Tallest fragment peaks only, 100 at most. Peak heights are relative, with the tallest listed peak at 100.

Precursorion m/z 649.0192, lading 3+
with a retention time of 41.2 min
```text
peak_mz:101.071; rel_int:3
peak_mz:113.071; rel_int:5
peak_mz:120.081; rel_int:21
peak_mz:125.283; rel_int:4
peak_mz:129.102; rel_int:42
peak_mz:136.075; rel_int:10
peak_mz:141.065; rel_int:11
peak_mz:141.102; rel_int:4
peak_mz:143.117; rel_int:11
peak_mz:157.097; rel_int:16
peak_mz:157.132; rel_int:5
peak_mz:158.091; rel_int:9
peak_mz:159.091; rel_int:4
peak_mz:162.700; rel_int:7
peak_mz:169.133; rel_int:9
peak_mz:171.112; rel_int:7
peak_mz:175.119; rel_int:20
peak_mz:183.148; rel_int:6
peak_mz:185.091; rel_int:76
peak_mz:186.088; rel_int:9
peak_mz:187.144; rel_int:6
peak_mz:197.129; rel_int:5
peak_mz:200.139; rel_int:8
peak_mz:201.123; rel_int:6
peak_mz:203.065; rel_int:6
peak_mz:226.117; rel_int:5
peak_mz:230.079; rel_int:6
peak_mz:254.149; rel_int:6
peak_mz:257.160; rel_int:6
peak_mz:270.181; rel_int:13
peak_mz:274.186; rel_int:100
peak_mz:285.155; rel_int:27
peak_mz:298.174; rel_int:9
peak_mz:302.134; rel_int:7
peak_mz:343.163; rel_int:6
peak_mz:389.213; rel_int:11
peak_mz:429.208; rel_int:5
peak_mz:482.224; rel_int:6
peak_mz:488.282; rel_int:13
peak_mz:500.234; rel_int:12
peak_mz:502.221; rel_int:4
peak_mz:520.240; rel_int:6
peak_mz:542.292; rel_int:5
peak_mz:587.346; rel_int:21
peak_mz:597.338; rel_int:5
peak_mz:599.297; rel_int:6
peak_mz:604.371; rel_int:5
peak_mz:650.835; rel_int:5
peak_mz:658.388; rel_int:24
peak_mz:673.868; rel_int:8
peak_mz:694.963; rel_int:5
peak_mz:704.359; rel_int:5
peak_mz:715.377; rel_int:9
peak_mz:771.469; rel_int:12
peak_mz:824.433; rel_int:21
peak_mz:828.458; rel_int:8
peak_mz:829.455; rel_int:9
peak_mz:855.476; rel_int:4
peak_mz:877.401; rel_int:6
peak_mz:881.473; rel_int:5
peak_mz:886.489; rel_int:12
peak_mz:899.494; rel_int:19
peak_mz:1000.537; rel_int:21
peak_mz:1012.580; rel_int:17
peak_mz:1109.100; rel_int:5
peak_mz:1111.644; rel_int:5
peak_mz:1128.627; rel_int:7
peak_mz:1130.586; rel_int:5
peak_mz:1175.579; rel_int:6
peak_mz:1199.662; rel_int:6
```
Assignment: [+26.0157]-TGISDVFAKNDLAVVDVR (90%)
Mods: an acetaldehyde adduct on the N-terminus; Calculated mass: 1944.0316 Da; Precursor mass error: +2.1 ppm; Backbone bonds with an ion: 15 of 17; Protein match: Nucleolin (NCL, P19338); Location: 325-342; Organism: Homo sapiens; Residues whose order the peaks leave open: T1-G2, S4-D5
Fragment ions: {"120.081": "immonium F", "143.117": "GI-28 internal", "157.097": "a2", "158.091": "y1-17", "171.112": "GI internal", "175.119": "y1", "185.091": "b2", "200.139": "AK internal", "201.123": "IS internal", "203.065": "SD internal", "257.160": "y2-17", "270.181": "a3", "274.186": "y2", "298.174": "b3", "302.134": "SDV internal", "389.213": "y3", "429.208": "AKND internal", "482.224": "b5-18", "488.282": "y4", "500.234": "b5", "587.346": "y5", "599.297": "b6", "658.388": "y6", "673.868": "y12^2", "771.469": "y7", "824.433": "y15^2", "886.489": "y8", "1000.537": "y9", "1128.627": "y10", "1199.662": "y11"}

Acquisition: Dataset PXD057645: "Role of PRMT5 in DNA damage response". The sample was sourced from Homo sapiens. The digest was prepared with trypsin. The measurements used Orbitrap Exploris 240 as the mass spectrometer and HCD for fragmentation.